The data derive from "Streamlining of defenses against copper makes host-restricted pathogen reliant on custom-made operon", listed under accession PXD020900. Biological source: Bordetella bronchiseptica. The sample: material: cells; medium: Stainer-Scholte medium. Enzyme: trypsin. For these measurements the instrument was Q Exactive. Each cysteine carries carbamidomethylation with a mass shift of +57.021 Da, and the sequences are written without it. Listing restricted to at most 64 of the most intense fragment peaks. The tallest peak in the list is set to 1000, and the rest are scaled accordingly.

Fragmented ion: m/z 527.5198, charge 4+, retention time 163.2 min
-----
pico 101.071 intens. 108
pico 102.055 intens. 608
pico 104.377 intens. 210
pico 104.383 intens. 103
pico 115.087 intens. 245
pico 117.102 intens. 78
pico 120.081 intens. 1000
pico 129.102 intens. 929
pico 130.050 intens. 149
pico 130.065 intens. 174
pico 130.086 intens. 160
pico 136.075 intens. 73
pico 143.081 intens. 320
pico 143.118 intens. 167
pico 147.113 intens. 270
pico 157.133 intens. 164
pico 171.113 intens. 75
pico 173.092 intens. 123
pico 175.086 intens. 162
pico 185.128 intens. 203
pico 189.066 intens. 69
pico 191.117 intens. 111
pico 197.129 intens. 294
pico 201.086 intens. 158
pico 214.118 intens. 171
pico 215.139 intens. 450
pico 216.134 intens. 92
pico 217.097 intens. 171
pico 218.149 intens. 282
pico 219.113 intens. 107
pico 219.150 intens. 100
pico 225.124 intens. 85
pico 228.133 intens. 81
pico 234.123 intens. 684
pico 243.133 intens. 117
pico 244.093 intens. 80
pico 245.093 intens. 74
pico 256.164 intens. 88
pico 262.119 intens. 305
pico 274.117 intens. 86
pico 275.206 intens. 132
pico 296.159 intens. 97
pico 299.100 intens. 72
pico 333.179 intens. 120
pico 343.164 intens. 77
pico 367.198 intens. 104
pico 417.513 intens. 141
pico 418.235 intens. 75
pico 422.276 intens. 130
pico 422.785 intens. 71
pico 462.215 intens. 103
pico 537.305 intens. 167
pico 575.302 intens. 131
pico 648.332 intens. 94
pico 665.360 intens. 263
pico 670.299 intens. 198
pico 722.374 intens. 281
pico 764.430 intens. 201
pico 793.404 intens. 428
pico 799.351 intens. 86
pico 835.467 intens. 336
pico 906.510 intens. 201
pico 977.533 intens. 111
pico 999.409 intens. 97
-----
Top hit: ELSKDDEAELAAAVQDFKK (0.99)
Chemical formula: C91H147N23O34 | Mass error: +1.0 ppm | Cleavages seen: 10 of 18 | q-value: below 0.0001
Interpreted peaks: imm F at 120.081; y1-H2O at 129.102; a1 at 102.055; a2 at 215.139; y7 at 835.467; y1 at 147.113; y5 at 665.360; y6 at 764.430; y8 at 906.510; b6-H2O at 670.299; int. AAA at 214.118; y4 at 537.305; y1-NH3 at 130.086; y2 at 275.206; y3 at 422.276; y5++ at 333.179; b2 at 243.133; y9 at 977.533; imm Q at 101.071; b9-H2O at 999.409; y5-NH3 at 648.332; int. LAA at 256.164; b7-H2O at 799.351; b2-H2O at 225.124; y7++ at 418.235